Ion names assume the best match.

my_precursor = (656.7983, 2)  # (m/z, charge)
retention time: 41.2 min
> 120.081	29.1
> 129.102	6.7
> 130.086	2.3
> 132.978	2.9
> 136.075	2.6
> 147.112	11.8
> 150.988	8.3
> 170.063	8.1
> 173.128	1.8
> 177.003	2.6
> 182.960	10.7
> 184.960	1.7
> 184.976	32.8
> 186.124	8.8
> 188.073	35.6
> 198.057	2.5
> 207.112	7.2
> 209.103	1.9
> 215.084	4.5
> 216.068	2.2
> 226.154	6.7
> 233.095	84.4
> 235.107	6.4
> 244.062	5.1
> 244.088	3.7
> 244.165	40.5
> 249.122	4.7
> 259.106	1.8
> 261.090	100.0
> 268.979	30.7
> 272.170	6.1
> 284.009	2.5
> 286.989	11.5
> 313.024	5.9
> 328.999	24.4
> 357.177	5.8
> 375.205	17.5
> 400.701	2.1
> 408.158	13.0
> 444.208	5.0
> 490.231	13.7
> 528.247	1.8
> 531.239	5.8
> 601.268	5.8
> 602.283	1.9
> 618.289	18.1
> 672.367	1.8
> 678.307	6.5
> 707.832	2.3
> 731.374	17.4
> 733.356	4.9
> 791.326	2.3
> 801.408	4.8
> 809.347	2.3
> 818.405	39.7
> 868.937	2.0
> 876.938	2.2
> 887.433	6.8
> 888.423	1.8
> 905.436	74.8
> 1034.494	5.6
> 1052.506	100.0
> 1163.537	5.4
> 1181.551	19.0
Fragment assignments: 120.081: F immonium | 129.102: y1-H2O | 130.086: y1-NH3 | 147.112: y1 | 207.112: int(FS-CO) | 226.154: y2-H2O | 233.095: a2 | 235.107: int(FS) | 244.165: y2 | 261.090: b2 | 357.177: int(LQD) | 375.205: y3 | 400.701: y7-H2O 2+ | 408.158: b3 | 444.208: int(SLQD) | 490.231: y4 | 601.268: y5-NH3 | 618.289: y5 | 731.374: y6 | 818.405: y7 | 887.433: y8-H2O | 905.436: y8 | 1034.494: y9-H2O | 1052.506: y9 | 1163.537: y10-H2O | 1181.551: y10
Best candidate: MEFSSLQDMPK
Posterior probability: 0.99
Close rivals: none
Monoisotopic mass: 1311.5839 Da
Species: Homo sapiens
Observed mass: 1311.582 Da

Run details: Organism(s): Homo sapiens. The peptide ions were fragmented by HCD.